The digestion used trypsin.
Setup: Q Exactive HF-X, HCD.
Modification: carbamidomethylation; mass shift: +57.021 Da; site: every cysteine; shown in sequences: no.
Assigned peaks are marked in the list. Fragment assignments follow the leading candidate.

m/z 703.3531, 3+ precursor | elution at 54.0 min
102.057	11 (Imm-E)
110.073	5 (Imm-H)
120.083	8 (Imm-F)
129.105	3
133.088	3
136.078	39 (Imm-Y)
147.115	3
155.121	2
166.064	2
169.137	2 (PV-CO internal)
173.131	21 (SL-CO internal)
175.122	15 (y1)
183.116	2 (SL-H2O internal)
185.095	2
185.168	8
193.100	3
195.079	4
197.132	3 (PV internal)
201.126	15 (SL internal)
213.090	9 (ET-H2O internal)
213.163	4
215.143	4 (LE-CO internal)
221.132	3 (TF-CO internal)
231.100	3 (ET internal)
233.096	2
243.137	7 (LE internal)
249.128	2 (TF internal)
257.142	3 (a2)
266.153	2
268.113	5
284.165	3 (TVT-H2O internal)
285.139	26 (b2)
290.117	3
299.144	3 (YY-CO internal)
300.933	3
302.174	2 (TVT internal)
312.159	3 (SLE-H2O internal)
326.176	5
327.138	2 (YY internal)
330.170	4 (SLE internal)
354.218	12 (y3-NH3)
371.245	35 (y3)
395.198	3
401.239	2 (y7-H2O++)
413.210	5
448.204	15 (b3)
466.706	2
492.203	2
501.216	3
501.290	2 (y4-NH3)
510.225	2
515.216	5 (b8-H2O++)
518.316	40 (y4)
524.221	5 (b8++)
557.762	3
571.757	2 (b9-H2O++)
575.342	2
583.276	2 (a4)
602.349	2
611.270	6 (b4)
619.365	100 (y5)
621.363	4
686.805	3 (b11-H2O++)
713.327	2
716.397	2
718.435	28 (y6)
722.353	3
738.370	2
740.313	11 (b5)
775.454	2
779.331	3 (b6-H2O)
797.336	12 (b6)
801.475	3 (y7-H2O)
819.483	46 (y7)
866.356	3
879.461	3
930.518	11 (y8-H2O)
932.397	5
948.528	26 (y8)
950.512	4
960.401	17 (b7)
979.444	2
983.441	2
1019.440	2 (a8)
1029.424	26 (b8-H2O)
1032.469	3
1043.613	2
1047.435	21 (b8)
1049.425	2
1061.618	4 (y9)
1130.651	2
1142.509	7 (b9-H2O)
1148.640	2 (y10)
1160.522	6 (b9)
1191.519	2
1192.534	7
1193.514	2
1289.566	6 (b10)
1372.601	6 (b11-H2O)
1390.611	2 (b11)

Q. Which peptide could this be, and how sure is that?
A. FHYYEGYSLETVTFPVR
Certainty: 99%

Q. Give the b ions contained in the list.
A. b2, b3, b4, b5, b6, b7, b8, b9, b10 and b11.

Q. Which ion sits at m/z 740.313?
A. What appears at m/z 740.313 is b5, namely the first 5 residues (FHYYE), charge 1+.

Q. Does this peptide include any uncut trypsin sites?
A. None present.